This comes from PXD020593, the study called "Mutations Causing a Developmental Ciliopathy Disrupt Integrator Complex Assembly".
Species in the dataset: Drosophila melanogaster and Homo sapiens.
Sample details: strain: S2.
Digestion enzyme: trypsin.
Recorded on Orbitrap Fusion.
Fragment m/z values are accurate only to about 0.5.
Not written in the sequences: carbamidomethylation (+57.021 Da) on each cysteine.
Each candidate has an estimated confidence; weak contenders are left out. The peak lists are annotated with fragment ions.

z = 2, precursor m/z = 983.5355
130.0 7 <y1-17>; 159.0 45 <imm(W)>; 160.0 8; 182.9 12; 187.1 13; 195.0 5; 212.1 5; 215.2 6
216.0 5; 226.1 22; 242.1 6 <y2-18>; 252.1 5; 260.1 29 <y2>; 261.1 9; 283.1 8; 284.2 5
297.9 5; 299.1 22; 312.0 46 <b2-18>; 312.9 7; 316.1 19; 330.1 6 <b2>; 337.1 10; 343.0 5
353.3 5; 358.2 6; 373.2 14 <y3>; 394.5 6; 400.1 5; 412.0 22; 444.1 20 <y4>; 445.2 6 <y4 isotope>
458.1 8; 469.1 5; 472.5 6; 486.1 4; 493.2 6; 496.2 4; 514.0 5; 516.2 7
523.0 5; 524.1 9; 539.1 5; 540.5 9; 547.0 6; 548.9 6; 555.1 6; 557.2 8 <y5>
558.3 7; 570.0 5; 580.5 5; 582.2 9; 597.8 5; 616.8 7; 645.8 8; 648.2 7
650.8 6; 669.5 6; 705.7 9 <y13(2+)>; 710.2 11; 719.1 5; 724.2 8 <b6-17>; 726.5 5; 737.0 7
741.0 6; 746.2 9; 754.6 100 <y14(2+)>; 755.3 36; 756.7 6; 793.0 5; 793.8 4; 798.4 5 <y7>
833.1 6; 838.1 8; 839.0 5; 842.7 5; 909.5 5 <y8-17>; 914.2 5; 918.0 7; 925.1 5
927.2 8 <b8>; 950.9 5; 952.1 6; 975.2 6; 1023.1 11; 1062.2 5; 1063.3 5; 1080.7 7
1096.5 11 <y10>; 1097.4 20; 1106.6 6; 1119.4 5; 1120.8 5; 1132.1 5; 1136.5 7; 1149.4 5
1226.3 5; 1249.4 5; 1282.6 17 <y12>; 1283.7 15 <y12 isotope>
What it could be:
1. [Acetyl]-TWEPQGEGLQQIIAILK - very high
Monoisotopic mass: 1965.0571 Da | Mass error: -0.3 ppm | Organism: Drosophila melanogaster